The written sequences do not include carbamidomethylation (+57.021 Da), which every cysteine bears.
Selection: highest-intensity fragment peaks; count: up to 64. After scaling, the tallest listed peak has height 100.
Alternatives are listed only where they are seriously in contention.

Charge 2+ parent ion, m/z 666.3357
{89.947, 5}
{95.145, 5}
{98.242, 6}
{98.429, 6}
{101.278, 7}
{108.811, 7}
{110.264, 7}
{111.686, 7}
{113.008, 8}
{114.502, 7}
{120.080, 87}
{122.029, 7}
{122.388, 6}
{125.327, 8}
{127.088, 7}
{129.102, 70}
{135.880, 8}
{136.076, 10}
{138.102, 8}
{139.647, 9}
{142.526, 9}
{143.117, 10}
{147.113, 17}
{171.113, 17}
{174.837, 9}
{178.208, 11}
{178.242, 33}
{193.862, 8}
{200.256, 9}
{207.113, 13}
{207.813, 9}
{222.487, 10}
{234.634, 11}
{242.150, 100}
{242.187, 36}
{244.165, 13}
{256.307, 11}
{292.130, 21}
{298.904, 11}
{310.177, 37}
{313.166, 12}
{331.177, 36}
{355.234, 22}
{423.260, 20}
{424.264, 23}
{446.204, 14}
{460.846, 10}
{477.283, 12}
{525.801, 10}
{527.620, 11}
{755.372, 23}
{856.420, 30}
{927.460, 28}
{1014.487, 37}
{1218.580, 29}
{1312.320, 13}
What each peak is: 147.113 y1+ +K, 477.283 y3+ +KW[+15.9949], 755.372 y5+ +YD, 856.420 y6+ +T, 927.460 y7+ +A, 1014.487 y8+ +S, 1218.580 y10+ +GF, 171.113 b2+ +IG, 129.102 y1-H2O+, 331.177 y2-H2O+, 143.117 a2+, 292.130 internal-GFS, 446.204 internal-DKW[+15.9949], 120.080 imm(F), 136.076 imm(Y)
First choice: IGFSATYDKW[+15.9949]K
Confidence: likely, 75%
Alternative assignments: anything else (long shot, 25%)
Precursor neutral mass: 1330.657 Da

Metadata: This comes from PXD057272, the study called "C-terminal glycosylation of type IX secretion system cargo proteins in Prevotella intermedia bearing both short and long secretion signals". organism=Prevotella intermedia ATCC 25611 = DSM 20706. Sample conditions: strain: ATCC 25611; medium: brain-heart infusion and tryptic soy broth with hemin, vitamin K and cysteine; time: 24 h growth. The digest was prepared with trypsin. Instrument used: Orbitrap Fusion Lumos.